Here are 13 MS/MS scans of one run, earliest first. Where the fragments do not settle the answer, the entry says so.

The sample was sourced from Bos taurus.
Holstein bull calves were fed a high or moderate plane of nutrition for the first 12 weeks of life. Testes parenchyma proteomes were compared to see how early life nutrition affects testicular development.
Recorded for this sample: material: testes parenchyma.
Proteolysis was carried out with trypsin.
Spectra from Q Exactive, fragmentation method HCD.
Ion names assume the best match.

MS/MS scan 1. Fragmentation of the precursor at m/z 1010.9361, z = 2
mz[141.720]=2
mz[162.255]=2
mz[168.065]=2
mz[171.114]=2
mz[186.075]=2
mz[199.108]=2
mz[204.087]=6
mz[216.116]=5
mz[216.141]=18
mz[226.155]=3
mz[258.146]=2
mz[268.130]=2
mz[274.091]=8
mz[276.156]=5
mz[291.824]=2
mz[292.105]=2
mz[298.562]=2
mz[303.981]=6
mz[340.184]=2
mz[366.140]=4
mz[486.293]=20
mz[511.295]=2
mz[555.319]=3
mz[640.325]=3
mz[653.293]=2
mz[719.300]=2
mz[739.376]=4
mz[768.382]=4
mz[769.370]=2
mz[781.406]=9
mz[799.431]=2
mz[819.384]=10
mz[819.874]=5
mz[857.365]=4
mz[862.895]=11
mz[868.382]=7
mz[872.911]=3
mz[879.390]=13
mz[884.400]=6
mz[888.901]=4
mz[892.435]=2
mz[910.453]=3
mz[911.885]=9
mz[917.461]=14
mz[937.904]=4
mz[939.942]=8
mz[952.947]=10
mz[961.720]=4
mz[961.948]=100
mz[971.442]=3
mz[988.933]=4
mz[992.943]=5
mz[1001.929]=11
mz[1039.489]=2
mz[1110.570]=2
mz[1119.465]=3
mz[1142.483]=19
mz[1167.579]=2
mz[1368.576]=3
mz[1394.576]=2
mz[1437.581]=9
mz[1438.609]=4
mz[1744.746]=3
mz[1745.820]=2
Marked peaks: 171.114 is a2; 199.108 is b2; 226.155 is internal-PK; 258.146 is a3; 268.130 is b3-H2O; 276.156 is y2; 340.184 is internal-PLE; 486.293 is y4; 511.295 is b5; 555.319 is y5-H3PO4; 640.325 is b6; 653.293 is y5; 719.300 is b13-H3PO4++; 769.370 is b7; 781.406 is y7-H3PO4; 819.384 is y14-H3PO4++; 862.895 is y15-H3PO4++; 868.382 is y14++; 879.390 is y7; 884.400 is b8; 888.901 is b16-H3PO4++; 910.453 is y8-H3PO4; 911.885 is y15++; 961.948 is prec-H3PO4++; 1001.929 is prec-H2O++; 1039.489 is y9-H3PO4; 1119.465 is y9-H2O; 1142.483 is b10; 1368.576 is b12; 1437.581 is b13-H3PO4
Matches:
* TPSPKEEDEEPES[Phospho]PLEK, probability 99%
Theoretical neutral mass: 2019.8562 Da
Mass error: +0.7 ppm
Protein match: Nuclear ubiquitous casein and cyclin-dependent kinase substrate 1 (NUCKS1, Q29S11)

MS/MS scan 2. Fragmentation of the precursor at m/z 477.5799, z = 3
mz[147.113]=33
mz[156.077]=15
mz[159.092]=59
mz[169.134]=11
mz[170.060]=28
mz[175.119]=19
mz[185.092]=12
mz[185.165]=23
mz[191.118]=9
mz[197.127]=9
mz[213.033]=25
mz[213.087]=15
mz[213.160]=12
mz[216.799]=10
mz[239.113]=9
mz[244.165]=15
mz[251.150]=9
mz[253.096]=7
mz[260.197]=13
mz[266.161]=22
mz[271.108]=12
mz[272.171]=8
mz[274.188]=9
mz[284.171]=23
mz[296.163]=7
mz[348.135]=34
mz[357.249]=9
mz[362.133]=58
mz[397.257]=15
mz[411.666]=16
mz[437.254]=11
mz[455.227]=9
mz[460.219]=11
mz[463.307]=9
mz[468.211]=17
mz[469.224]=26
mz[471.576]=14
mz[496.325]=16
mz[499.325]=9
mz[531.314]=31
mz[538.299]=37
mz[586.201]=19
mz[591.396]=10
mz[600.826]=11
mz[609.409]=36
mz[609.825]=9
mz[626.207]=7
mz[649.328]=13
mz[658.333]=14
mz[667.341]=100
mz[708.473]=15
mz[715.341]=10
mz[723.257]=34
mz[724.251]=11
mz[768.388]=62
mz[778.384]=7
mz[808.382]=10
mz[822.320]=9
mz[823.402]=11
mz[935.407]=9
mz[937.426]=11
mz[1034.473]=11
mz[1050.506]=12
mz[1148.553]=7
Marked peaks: 147.113 is y1; 185.092 is a2; 185.165 is internal-VL-CO; 213.087 is b2; 213.160 is internal-VL; 251.150 is internal-LH; 266.161 is y2-H2O; 284.171 is y2; 362.133 is b6++; 397.257 is y3; 411.666 is b7++; 468.211 is b8++; 471.576 is prec-H2O+++; 496.325 is y4; 586.201 is b5; 600.826 is y10-H2O++; 609.409 is y5; 609.825 is y10++; 658.333 is y11-H2O++; 667.341 is y11++; 708.473 is y6; 723.257 is b6; 822.320 is b7; 935.407 is b8; 1034.473 is b9
Matches:
* PDEEDHVLVLHK, probability 99%
Theoretical neutral mass: 1429.7201 Da
Mass error: -1.6 ppm
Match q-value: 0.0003
Protein match: Protein disulfide-isomerase (P4HB, P05307)
Cleavage: one end was not made by the enzyme

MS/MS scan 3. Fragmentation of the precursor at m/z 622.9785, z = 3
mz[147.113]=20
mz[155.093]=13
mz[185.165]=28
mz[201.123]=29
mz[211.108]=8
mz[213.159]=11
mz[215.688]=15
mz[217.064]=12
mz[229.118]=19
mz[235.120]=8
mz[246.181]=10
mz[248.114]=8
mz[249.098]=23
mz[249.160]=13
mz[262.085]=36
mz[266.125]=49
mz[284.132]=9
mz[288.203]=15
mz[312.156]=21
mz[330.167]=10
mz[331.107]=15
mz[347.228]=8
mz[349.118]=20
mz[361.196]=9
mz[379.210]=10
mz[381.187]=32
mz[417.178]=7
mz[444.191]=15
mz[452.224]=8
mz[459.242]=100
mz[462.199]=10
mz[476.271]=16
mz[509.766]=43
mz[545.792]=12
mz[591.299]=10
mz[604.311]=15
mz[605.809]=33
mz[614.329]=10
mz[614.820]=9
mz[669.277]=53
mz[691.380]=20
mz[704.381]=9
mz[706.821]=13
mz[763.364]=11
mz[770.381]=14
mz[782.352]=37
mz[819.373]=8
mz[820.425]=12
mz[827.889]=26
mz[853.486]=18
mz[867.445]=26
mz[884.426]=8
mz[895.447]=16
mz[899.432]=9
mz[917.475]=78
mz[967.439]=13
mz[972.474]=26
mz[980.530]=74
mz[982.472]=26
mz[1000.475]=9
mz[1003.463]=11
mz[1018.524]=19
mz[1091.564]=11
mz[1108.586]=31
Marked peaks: 185.165 is a2; 213.159 is b2; 614.329 is y5-H2O; 706.821 is y13++; 763.364 is y14++; 819.373 is y15-NH3++; 827.889 is y15++; 884.426 is y16++; 895.447 is b8; 972.474 is y9
Matches:
* VLELSESHPAN[Deamidated]GEQTVR, probability 60%

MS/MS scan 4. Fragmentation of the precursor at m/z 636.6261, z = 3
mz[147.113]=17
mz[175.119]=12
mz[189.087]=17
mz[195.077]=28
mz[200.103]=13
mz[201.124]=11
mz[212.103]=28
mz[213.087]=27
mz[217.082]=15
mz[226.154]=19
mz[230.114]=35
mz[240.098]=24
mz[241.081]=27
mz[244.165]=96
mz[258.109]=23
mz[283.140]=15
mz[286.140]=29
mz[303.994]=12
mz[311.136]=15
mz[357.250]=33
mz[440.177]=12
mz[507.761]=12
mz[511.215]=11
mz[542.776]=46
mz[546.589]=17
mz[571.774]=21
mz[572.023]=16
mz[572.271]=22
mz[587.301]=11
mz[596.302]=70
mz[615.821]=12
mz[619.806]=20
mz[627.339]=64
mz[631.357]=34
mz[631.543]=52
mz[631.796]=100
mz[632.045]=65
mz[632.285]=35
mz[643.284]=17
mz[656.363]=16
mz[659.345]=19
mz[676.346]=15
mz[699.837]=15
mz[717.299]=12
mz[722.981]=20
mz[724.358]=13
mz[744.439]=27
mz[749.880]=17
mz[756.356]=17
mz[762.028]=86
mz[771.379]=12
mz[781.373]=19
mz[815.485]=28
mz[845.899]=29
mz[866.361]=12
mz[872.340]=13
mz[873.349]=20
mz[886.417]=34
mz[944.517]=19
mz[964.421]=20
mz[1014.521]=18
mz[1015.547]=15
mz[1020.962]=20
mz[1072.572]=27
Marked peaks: 175.119 is y1; 189.087 is a2; 217.082 is b2; 615.821 is y11++; 659.345 is y12++; 781.373 is y14++; 845.899 is y15++
Matches:
* SEEDESGAGELTREELR picked at isotope +1, probability 75%

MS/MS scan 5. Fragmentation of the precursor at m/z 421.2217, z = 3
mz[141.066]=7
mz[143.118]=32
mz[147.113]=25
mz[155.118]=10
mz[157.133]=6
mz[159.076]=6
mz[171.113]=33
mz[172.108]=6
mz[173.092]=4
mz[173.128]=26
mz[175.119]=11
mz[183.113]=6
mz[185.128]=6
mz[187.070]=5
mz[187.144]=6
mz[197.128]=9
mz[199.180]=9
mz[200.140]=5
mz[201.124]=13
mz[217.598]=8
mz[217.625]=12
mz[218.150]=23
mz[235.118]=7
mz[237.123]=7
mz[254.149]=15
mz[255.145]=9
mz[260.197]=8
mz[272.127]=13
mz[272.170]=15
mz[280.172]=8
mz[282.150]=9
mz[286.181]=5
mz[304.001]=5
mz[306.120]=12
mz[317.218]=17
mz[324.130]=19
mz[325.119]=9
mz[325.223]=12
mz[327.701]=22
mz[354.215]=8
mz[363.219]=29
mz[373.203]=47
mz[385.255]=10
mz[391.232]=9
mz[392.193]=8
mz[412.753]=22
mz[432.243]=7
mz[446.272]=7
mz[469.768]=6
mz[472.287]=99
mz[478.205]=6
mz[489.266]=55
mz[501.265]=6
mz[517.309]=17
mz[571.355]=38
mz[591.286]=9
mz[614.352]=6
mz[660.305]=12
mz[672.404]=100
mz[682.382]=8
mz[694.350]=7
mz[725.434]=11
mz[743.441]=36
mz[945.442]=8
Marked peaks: 147.113 is y1; 159.076 is a2; 187.070 is b2; 200.140 is y2-H2O; 201.124 is y2-NH3; 218.150 is y2; 306.120 is b3-H2O; 317.218 is y3; 324.130 is b3; 432.243 is y4; 469.768 is y10++; 478.205 is b5; 489.266 is y5; 591.286 is b6; 660.305 is b7; 945.442 is b10
Matches:
* GEHPGLS[Dehydrated]IGDVAK, probability 90%
Theoretical neutral mass: 1260.6462 Da
Mass error: -2.4 ppm
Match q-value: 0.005

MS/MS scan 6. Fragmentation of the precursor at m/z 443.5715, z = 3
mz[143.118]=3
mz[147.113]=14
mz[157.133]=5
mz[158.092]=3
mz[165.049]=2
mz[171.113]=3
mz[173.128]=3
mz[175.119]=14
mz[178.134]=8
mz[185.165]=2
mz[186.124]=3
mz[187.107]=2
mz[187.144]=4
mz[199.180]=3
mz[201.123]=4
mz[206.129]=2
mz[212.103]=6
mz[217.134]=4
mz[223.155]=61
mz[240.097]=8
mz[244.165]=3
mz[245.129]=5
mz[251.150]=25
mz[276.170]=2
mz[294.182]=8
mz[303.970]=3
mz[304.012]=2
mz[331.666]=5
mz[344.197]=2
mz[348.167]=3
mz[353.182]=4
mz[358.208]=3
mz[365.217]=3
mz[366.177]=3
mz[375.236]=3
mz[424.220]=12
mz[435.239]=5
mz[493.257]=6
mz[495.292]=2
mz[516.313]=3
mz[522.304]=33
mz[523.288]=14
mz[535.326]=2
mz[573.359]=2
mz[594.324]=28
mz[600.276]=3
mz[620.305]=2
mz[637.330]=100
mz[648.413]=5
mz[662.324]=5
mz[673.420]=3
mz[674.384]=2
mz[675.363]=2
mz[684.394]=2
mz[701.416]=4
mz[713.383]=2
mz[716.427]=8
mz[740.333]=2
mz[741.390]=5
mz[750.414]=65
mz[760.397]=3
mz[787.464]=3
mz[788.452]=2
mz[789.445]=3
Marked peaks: -
Matches: no reliable match

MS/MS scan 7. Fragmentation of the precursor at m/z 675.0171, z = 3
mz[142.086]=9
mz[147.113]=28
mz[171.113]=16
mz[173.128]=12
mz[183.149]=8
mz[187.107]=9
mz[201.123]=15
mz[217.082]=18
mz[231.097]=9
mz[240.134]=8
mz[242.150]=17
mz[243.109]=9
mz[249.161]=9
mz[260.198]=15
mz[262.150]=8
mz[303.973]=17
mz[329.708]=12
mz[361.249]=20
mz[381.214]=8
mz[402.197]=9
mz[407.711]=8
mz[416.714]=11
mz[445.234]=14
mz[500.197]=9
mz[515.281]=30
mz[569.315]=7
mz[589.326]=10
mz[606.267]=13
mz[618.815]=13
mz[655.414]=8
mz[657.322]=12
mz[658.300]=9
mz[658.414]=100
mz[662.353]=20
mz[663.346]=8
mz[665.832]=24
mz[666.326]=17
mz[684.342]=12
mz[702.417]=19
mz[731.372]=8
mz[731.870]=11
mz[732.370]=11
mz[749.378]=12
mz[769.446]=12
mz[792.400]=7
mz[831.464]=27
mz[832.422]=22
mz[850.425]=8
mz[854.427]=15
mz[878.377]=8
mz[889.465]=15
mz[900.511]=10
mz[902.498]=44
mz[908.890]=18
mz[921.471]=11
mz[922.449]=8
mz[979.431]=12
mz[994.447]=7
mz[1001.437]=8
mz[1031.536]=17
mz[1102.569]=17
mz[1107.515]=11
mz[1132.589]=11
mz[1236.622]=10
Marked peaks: 147.113 is y1; 260.198 is y2; 329.708 is y6++; 361.249 is y3; 402.197 is b3; 416.714 is b7-H2O++; 515.281 is b4; 658.414 is y6; 662.353 is b5; 731.372 is b6-H2O; 732.370 is b6-NH3; 749.378 is b6; 769.446 is y7-NH3; 832.422 is b7-H2O; 850.425 is b7; 900.511 is y8; 921.471 is b8; 1102.569 is y10
Matches:
* K[Carboxymethyl]SQIFSTASDNQPTVTIK, probability 75%

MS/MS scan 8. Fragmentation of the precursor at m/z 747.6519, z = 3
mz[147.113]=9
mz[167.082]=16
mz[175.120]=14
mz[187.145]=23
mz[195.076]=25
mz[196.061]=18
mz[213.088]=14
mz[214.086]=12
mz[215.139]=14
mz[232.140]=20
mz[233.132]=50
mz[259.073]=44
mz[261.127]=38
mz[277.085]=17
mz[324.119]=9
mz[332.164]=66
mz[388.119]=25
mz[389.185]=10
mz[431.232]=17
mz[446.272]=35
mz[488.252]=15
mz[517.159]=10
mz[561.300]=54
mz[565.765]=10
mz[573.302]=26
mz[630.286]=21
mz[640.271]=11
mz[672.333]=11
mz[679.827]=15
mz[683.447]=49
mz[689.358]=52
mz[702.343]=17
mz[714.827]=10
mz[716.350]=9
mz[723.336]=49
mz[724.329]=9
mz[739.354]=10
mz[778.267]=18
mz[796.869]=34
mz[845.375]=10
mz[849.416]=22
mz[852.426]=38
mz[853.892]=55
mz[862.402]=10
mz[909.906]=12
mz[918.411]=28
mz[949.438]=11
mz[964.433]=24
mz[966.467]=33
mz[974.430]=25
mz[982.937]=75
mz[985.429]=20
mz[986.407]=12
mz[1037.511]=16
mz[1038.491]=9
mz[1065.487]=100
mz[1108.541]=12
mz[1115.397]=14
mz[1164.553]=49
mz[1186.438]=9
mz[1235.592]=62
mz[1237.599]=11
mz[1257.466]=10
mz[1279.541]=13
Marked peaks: 175.120 is y1; 187.145 is internal-TI-CO; 213.088 is b2-CH4SO; 215.139 is internal-TI; 232.140 is y2; 259.073 is b2-H2O; 277.085 is b2; 388.119 is b3-H2O; 446.272 is y4; 517.159 is b4-H2O; 561.300 is y5; 630.286 is y11++; 672.333 is y6-NH3; 679.827 is y12++; 689.358 is y6; 714.827 is y13-NH3++; 723.336 is y13++; 778.267 is b6-H2O; 796.869 is y14++; 845.375 is y15-NH3++; 852.426 is y7; 853.892 is y15++; 909.906 is y16-NH3++; 918.411 is y16++; 949.438 is y8-NH3; 966.467 is y8; 974.430 is y17-NH3++; 982.937 is y17++; 1037.511 is y9; 1108.541 is y10; 1115.397 is b9-H2O; 1186.438 is b10-H2O; 1257.466 is b11-H2O
Matches:
* EM[Oxidation]EENFSVEAANYQDTIGR and a sodium ion in place of a proton (+21.982 Da), position not fixed by the fragments, probability 90%
Protein match: Vimentin (VIM, P48616)

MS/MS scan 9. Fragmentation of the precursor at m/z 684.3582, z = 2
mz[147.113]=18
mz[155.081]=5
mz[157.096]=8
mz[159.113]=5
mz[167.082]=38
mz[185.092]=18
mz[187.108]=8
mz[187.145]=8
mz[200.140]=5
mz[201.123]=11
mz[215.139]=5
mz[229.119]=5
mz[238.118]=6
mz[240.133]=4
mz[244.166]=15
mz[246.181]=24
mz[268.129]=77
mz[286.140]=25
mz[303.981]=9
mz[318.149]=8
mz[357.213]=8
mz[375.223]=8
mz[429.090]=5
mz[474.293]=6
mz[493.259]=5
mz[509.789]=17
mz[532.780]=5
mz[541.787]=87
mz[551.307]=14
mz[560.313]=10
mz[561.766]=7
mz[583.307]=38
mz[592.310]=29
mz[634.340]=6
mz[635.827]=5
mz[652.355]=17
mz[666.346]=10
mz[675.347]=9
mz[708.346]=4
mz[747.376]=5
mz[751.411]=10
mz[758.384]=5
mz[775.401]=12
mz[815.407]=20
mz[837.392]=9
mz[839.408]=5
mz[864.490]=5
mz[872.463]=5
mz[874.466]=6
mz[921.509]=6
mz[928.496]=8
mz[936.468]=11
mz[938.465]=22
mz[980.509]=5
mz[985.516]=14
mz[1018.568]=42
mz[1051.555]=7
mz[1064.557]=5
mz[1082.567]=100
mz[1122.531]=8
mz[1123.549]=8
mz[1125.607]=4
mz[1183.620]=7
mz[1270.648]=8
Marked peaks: 147.113 is y1; 155.081 is internal-PG; 157.096 is a2; 167.082 is b2-H2O; 185.092 is b2; 201.123 is internal-VE-CO; 229.119 is internal-VE; 246.181 is y2; 268.129 is b3-H2O; 286.140 is b3; 318.149 is internal-LGM[Oxidation]; 357.213 is y3-H2O; 375.223 is y3; 474.293 is y4; 493.259 is y9++; 509.789 is y10-CH4SO++; 532.780 is y10-H2O++; 541.787 is y10++; 560.313 is y11-CH4SO++; 561.766 is b11++; 583.307 is y11-H2O++; 592.310 is y11++; 635.827 is y12++; 652.355 is prec-CH4SO++; 675.347 is prec-H2O++; 751.411 is y7-CH4SO; 758.384 is y6; 815.407 is y7; 864.490 is y8-CH4SO; 928.496 is y8; 985.516 is y9; 1018.568 is y10-CH4SO; 1064.557 is y10-H2O; 1082.567 is y10; 1122.531 is b11; 1183.620 is y11; 1270.648 is y12
Matches:
* PSTPGLGM[Oxidation]HVEVK, probability 90%
Theoretical neutral mass: 1366.6915 Da
Mass error: +7.6 ppm
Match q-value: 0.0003
Protein match: TMED4 protein (TMED4, A4FV10)
Cleavage: one end was not made by the enzyme

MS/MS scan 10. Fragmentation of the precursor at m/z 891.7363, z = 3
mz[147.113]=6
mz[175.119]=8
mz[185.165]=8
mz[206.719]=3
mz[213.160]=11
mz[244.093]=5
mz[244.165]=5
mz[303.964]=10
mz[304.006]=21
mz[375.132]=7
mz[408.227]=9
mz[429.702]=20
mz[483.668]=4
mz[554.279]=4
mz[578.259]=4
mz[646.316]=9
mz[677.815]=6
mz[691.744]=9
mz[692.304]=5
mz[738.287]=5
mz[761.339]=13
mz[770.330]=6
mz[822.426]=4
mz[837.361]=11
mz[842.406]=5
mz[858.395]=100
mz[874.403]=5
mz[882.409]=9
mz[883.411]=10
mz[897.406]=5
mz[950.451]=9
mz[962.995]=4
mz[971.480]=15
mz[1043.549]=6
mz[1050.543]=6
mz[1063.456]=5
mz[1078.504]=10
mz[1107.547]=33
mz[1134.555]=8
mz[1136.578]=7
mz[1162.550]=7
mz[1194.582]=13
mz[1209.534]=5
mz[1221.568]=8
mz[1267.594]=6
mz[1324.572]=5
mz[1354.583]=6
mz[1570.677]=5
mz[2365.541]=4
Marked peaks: 175.119 is y1; 185.165 is internal-VL-CO; 213.160 is internal-VL; 244.093 is internal-DQ; 375.132 is internal-QMD; 429.702 is y7++; 578.259 is b5; 646.316 is y5; 738.287 is b6; 761.339 is y6; 770.330 is b13++; 837.361 is b7; 858.395 is y7; 950.451 is b8; 971.480 is y8; 1078.504 is b9; 1134.555 is y9; 1209.534 is b10; 1221.568 is y10; 1324.572 is b11
Matches:
* KN[Deamidated]GNYC[Carbamidomethyl]VLQMDQSYIPDENEVR, probability 80%
* KNGN[Deamidated]YC[Carbamidomethyl]VLQMDQSYIPDENEVR, probability 15%
Protein match: Bifunctional purine biosynthesis protein ATIC (ATIC, Q0VCK0)

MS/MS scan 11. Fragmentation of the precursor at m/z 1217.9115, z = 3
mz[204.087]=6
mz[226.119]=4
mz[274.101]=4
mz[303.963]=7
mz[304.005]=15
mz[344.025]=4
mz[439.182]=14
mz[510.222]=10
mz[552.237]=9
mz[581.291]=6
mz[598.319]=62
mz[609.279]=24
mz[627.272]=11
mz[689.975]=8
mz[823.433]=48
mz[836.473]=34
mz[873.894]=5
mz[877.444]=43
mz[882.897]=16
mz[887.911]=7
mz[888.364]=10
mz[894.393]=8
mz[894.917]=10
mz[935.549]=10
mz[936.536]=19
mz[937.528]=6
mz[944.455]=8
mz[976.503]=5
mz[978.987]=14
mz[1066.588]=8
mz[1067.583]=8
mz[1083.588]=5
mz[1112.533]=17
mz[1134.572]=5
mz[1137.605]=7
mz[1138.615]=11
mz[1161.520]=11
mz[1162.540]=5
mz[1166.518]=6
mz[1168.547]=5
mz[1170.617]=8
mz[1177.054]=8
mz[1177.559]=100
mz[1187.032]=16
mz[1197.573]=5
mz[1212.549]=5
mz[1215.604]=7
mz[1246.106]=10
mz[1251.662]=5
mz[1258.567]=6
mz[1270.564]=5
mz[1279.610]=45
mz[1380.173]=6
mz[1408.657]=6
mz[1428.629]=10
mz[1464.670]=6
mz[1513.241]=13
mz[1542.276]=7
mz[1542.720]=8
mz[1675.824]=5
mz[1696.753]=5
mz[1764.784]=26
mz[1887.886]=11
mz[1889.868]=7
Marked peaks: 226.119 is internal-AGP; 274.101 is b3; 552.237 is b7-H2O; 581.291 is y5-NH3; 598.319 is y5; 627.272 is b8; 823.433 is y7; 894.393 is b11; 978.987 is y18++; 1083.588 is y9; 1112.533 is y21++; 1161.520 is b14; 1170.617 is y10; 1197.573 is y23++; 1246.106 is y24++; 1258.567 is b15; 1428.629 is b17; 1513.241 is y30++; 1675.824 is y15; 1889.868 is b22
Matches:
* TGDAGPAGP[Oxidation]PGP[Oxidation]PGPP[Oxidation]GPP[Oxidation]GPPSGGYDLSFLPQPPQEK, probability 10%
* TGDAGPAGP[Oxidation]PGPP[Oxidation]GPP[Oxidation]GP[Oxidation]PGPPSGGYDLSFLPQPPQEK, probability 10%
* TGDAGPAGPP[Oxidation]GP[Oxidation]PGPP[Oxidation]GP[Oxidation]PGPPSGGYDLSFLPQPPQEK, probability 10%

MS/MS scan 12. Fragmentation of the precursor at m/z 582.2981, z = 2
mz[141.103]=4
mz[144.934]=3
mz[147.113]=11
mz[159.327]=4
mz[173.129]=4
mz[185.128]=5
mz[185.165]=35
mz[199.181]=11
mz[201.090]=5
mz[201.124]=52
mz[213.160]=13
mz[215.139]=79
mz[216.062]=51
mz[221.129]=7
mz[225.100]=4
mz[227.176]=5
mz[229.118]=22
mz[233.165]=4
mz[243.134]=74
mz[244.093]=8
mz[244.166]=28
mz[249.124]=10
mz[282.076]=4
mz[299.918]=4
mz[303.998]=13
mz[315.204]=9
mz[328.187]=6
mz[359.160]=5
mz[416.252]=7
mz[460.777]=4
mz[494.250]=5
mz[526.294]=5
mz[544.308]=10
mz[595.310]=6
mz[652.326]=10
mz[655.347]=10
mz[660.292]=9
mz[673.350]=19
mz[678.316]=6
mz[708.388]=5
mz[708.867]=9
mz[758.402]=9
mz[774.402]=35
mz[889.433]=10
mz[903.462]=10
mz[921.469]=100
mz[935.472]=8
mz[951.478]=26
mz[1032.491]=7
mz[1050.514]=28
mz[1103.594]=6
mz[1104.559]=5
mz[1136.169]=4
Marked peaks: 147.113 is y1; 215.139 is a2; 221.129 is internal-FT-CO; 243.134 is b2; 244.166 is y2; 249.124 is internal-FT; 315.204 is y3; 416.252 is y4; 526.294 is y5-H2O; 544.308 is y5; 655.347 is y6-H2O; 673.350 is y6; 774.402 is y7; 903.462 is y8-H2O; 921.469 is y8; 1032.491 is y9-H2O; 1050.514 is y9
Matches:
* IEFTEQTAPK, probability 90%
Theoretical neutral mass: 1162.5870 Da
Mass error: -4.6 ppm
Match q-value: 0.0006
Protein match: Protein disulfide-isomerase (P4HB, P05307)
Cleavage: one end was not made by the enzyme

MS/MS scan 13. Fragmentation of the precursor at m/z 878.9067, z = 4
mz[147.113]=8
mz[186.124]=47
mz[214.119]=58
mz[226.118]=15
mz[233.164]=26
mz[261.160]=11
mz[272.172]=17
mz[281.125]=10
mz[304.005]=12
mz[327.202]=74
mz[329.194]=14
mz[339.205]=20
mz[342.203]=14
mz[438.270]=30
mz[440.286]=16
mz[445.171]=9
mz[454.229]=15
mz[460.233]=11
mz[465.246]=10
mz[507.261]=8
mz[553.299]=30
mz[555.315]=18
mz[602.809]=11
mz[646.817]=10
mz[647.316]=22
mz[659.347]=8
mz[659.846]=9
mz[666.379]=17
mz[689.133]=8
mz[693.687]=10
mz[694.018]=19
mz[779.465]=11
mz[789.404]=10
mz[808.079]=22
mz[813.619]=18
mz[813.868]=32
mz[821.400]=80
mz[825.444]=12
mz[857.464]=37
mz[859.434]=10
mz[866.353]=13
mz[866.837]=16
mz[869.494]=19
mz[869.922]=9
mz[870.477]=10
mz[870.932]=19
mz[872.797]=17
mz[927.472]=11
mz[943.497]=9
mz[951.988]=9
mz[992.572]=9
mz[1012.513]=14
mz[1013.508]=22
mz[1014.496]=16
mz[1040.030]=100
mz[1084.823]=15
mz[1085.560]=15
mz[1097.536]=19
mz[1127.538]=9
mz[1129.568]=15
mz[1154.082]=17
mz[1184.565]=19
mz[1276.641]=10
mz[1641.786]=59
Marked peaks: 147.113 is y1; 233.164 is a2; 261.160 is b2; 813.619 is y30++++; 813.868 is y30++++ isotope; 943.497 is b9; 1129.568 is y11; 1276.641 is y12
Matches:
* LFPAGLDQTDMHGDSEYNIMFGPDIC[Carbamidomethyl]GPGTKK picked at isotope +1, probability 60%